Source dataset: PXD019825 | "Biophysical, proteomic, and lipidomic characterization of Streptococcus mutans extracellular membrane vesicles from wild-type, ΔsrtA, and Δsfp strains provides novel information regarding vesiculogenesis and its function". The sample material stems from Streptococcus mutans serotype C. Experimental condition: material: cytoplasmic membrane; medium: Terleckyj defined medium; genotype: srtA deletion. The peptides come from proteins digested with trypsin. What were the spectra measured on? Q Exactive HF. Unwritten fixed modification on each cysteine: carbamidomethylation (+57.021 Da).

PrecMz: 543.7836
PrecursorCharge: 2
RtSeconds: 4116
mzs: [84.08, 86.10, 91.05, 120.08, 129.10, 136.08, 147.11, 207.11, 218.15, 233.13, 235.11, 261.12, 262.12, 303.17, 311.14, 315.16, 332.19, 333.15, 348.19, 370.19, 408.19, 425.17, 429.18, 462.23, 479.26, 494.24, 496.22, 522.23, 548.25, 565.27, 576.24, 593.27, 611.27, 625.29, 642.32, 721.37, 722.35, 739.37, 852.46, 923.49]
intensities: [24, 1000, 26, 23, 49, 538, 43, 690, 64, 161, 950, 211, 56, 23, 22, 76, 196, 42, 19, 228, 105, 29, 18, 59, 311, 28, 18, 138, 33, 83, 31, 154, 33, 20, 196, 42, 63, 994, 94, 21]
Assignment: YAIPYFNAK
Probability: 99%
Chemical formula: C54H75N11O13
Monoisotopic mass: 1085.5546 Da
Mass error: -1.8 ppm
Matched intensity: 95%
Bond coverage: 8 of 8
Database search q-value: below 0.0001
Protein match: Levansucrase (ftf, P11701)
Residues: 213-221
Taxon: Streptococcus mutans
Measured neutral mass: 1085.553 Da
Residues whose order the peaks leave open: none
Matched peaks:
ion	m/z
imm K-NH3	84.08
imm L/I	86.10
imm F	120.08
y1-H2O	129.10
imm Y	136.08
y1	147.11
a2	207.11
y2	218.15
int. PY-CO	233.13
b2	235.11
int. PY	261.12
int. FN	262.12
int. YF	311.14
y3-NH3	315.16
y3	332.19
int. FNA	333.15
b3	348.19
y6++	370.19
int. PYF	408.19
y4-NH3	462.23
y4	479.26
int. YFNA	496.22
int. PYFN	522.23
int. PYFNA	593.27
y5-NH3	625.29
y5	642.32
y6-NH3	722.35
y6	739.37
y7	852.46
y8	923.49